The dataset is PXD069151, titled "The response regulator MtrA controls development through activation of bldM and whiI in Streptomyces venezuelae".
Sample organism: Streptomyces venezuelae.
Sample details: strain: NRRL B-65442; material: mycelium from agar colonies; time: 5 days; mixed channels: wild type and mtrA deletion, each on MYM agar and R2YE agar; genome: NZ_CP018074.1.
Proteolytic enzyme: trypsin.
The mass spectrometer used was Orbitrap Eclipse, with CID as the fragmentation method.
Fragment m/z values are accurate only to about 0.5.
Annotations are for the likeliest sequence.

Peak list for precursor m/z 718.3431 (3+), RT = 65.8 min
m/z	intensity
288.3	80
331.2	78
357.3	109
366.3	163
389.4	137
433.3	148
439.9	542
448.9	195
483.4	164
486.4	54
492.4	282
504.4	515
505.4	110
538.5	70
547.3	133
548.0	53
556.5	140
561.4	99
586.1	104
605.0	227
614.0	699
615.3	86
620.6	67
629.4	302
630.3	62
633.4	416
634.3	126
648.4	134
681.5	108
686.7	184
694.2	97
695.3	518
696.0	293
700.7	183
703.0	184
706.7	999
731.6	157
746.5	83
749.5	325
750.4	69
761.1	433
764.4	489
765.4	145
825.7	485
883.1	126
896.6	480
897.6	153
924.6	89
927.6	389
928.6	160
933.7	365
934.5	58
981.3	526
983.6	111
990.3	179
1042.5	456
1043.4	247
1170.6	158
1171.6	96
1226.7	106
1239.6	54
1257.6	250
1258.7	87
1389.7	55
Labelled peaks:
ion	m/z
y(2)	288.3
y(3)	389.4
b(1)	433.3
b(6)²⁺	448.9
b(7)²⁺	492.4
y(4) or b(2)	504.4
b(8)-H2O²⁺	547.3
b(8)²⁺	556.5
b(3)	561.4
y(9)²⁺	586.1
b(9)-H2O²⁺	605.0
b(9)²⁺	614.0
y(5)-H2O	615.3
y(10)²⁺	629.4
y(5)	633.4
y(5)+i	634.3
b(4)	648.4
b(10)²⁺	695.3
y(11)²⁺	703.0
b(5)-H2O	731.6
y(6)-H2O	746.5
b(5)	749.5
b(5)+i	750.4
b(11)²⁺	761.1
y(6)	764.4
y(6)+i	765.4
y(14)²⁺ or b(12)²⁺	825.7
b(13)²⁺	883.1
b(6)	896.6
b(6)+i	897.6
b(14)-H2O²⁺	924.6
y(7)	927.6
y(7)+i	928.6
b(14)²⁺	933.7
b(7)	983.6
b(15)²⁺	990.3
y(8)	1042.5
y(8)+i	1043.4
y(9)	1170.6
y(9)+i	1171.6
b(9)	1226.7
y(10)-H2O	1239.6
y(10)	1257.6
y(10)+i	1258.7
b(10)	1389.7
Proposed peptides:
1) (tmtpro)-QAGSTFSQDYMEDTLR | 0.99
Elemental formula: C85[13C]7H142N22[15N]2O33S; Mass error: +0.3 ppm; Matched intensity: 72%; Cleavages seen: 13 of 15; Precursor neutral mass: 2152.007 Da